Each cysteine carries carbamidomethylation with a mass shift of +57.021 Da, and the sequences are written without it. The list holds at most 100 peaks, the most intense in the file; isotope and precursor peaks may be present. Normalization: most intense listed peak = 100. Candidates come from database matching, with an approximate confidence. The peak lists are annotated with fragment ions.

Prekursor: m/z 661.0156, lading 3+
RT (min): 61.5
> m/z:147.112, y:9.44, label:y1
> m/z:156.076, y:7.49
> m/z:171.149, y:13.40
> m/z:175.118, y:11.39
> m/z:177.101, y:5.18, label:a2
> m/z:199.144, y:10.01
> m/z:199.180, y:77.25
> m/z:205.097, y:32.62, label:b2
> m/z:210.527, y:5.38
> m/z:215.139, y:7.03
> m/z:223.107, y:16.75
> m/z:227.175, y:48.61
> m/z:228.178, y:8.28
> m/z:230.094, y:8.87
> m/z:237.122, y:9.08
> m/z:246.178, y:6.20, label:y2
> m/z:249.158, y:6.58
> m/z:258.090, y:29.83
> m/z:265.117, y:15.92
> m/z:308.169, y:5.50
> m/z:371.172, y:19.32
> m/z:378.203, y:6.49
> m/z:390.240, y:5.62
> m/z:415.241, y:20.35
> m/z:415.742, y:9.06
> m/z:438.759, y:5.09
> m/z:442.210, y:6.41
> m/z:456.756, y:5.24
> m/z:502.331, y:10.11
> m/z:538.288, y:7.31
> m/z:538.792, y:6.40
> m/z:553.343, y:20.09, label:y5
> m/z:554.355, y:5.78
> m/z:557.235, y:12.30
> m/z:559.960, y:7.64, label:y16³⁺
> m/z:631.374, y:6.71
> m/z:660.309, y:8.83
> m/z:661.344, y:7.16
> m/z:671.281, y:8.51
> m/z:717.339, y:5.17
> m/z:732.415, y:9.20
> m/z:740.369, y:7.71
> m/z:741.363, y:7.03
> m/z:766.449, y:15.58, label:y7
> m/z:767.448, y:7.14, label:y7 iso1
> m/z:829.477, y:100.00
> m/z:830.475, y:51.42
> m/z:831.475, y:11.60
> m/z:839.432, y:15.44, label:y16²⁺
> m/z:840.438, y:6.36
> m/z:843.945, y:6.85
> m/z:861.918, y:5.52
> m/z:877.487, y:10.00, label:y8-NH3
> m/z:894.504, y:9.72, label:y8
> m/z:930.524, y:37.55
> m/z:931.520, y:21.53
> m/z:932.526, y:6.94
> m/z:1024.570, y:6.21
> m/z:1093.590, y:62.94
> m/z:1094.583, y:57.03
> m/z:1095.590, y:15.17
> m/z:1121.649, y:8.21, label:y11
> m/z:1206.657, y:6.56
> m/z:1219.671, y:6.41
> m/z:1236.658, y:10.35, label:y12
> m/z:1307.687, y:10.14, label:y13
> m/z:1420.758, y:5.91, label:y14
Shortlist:
1. FGVPCIADGGIQNVGHIVK [almost certain, 99%]
Modifications: only the fixed ones
Chemical formula: C88H141N25O25S
Calculated monoisotopic mass: 1980.0251 Da
Mass error: -0.1 ppm
Intensity explained: 17%
Bond coverage: 11 of 18
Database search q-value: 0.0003
Protein match: Inosine-5'-monophosphate dehydrogenase (ASPBRDRAFT_42584, A0A1L9UMC6)
Position in protein: 285-303
Precursor neutral mass: 1980.025 Da

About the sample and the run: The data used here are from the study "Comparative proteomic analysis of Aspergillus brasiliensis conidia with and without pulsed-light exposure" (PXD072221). Species: Aspergillus brasiliensis CBS 101740. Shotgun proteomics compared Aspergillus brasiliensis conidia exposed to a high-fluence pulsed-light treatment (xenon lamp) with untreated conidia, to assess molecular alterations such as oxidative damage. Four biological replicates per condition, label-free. The sample: strain: CBS 101740; material: conidia; treatment: untreated control; dose: 0 J/cm2. Proteins were digested with trypsin. Which instrument? Q Exactive HF.